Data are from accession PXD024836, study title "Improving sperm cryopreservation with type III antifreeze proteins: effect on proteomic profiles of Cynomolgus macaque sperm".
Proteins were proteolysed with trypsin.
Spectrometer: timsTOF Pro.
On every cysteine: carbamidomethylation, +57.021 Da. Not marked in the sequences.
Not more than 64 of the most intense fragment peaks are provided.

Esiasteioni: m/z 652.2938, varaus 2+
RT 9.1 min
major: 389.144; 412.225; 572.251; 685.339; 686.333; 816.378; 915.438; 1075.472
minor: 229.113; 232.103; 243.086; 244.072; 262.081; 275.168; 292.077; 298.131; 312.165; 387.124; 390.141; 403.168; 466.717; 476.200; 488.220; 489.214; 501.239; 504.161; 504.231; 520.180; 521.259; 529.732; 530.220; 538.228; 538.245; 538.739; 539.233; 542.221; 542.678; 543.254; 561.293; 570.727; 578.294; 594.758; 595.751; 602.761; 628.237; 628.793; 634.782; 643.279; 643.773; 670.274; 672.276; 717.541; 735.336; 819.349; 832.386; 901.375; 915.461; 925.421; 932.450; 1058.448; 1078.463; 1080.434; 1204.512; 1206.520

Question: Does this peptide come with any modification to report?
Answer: No modification to report.

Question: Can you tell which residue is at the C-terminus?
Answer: K = lysine.

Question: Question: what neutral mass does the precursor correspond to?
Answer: Take the m/z, subtract 1.00728, multiply what remains by 2, and you get 1302.573 Da.

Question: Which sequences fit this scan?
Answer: VECVMLCHGAK, firm, 99%

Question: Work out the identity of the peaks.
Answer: 229.113 [b2]; 275.168 [y3]; 389.144 [b3]; 412.225 [y4]; 520.180 [internal ECVM]; 529.732 [y9-17^2]; 538.245 [y9^2]; 572.251 [y5]; 602.761 [y10^2]; 643.773 [prec-17^2]; 685.339 [y6]; 816.378 [y7]; 915.438 [y8]; 1058.448 [y9-17]; 1075.472 [y9]; 1204.512 [y10]